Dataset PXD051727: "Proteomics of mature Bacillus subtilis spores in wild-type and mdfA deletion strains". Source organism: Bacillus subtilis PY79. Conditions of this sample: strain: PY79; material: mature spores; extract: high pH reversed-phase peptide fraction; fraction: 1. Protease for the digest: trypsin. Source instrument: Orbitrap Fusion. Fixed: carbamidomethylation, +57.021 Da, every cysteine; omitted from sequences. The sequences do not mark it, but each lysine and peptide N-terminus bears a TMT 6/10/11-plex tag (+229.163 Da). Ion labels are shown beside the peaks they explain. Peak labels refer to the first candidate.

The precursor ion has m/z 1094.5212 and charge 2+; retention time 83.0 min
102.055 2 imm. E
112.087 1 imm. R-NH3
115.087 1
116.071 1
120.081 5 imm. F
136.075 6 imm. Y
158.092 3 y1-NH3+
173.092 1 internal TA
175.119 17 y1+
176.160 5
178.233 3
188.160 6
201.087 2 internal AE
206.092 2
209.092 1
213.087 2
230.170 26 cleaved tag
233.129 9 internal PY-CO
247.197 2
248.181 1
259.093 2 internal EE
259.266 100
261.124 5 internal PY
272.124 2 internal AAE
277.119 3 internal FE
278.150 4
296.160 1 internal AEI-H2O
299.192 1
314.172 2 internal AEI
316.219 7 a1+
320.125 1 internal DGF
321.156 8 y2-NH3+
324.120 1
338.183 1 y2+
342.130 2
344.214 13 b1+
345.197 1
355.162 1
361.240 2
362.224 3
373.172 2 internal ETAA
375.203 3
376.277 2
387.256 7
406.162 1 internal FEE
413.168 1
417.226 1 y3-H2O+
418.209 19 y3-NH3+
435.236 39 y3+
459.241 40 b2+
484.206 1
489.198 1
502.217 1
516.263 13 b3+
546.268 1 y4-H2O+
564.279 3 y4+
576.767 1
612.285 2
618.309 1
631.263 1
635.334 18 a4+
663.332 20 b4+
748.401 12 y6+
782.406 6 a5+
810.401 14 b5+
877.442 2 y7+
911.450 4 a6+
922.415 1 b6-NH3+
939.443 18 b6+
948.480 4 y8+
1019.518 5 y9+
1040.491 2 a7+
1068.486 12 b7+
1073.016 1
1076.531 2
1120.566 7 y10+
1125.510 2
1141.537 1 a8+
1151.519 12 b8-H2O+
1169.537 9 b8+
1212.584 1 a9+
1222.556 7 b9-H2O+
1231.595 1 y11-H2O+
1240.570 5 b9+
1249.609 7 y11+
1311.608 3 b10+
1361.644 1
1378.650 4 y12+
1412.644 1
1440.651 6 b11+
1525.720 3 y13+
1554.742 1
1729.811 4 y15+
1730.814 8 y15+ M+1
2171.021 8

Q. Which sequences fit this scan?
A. {"NDGFFEETAAEIAEPYR": "99%"}

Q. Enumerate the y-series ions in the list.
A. y1, y2, y3, y4, y6, y7, y8, y9, y10, y11, y12, y13 and y15.

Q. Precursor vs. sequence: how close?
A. The theoretical value, m/z 1094.5234, yields a relative error of -2.0 ppm.

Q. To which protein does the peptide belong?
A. Uncharacterized protein YqfX (yqfX, P54481), residues 30 to 46.

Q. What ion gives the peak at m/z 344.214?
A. The ion b1+ accounts for m/z 344.214: the first residue (N), charge 1+.